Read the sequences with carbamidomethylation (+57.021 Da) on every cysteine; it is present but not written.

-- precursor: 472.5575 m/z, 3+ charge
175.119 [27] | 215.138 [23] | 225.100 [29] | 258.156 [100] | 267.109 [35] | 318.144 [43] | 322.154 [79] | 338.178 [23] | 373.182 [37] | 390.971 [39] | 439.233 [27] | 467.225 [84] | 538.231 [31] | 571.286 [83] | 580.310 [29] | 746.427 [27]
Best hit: ISHELSNPTDM[Oxidation]R
Est. probability: 99%
Other candidates: n/a
Modifications: oxidation on M11 | Theoretical neutral mass: 1414.6511 Da | Error: -0.3 ppm | Matched intensity: 87% | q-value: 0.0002 | Order taken from the database: I1-H3, S6-N7, T9-D10
Labelled peaks:
y1	175.119
internal SH	225.100
y2-CH4SO	258.156
internal HE	267.109
y5++	318.144
y2	322.154
b3	338.178
y3-CH4SO	373.182
a4	439.233
b4	467.225
y4	538.231
y5-CH4SO	571.286
b5	580.310

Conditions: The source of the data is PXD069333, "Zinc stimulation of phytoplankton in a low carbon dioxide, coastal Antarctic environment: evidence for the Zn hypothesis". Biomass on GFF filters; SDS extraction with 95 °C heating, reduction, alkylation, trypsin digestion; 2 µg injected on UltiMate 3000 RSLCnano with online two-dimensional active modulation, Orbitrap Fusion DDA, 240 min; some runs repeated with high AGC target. Experimental condition: organism: marine phytoplankton community (marine metagenome); material: seawater particulate biomass on GFF filter; setting: coastal Antarctic surface ocean, shipboard incubation. Digest: trypsin. Instrument | Orbitrap Fusion.